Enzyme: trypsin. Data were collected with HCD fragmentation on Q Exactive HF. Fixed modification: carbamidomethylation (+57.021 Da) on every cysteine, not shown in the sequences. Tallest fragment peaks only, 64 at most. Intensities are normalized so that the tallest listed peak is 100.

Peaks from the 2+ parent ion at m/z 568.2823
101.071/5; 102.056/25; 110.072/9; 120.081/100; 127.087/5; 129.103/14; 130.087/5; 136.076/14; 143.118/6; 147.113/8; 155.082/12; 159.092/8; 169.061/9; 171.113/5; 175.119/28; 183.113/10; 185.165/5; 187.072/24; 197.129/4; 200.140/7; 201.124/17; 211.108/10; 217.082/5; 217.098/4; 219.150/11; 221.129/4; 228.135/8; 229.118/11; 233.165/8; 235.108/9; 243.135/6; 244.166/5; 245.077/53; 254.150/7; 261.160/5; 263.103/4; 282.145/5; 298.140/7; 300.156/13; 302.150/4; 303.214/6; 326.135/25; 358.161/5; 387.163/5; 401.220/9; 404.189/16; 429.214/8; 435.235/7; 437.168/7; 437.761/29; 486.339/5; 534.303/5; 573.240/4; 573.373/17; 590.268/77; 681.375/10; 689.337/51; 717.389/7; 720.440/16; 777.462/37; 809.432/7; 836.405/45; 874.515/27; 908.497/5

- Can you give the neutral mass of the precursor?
  1134.550 Da; that is (m/z − 1.00728) times 2.

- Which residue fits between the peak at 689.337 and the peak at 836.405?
  Subtraction gives 147.068, which matches the residue mass of phenylalanine (F) (147.068).

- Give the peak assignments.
  y1 +R at 175.119, y3 +ND at 404.189, y4 +W at 590.268, y5 +V at 689.337, y6 +F at 836.405, b2 +EG at 187.072, b3 +L at 300.156, y3-NH3 at 387.163, y4-NH3 at 573.240, b2-H2O at 169.061, b3-H2O at 282.145, b4-H2O at 429.214, a1 at 102.056, int. GL-CO at 143.118, int. GL at 171.113, int. LF-CO at 233.165, int. LF at 261.160, Imm-F at 120.081, Imm-W at 159.092

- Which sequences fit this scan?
  #1 EGLFVWNDR	99%

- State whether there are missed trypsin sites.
  Missed sites: 0.

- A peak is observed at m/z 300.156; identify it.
  The peak at m/z 300.156 is the ion b3, which here means the first 3 residues (EGL), charge 1+.

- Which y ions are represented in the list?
  y1, y3, y4, y5 and y6.

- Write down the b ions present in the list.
  b2 and b3.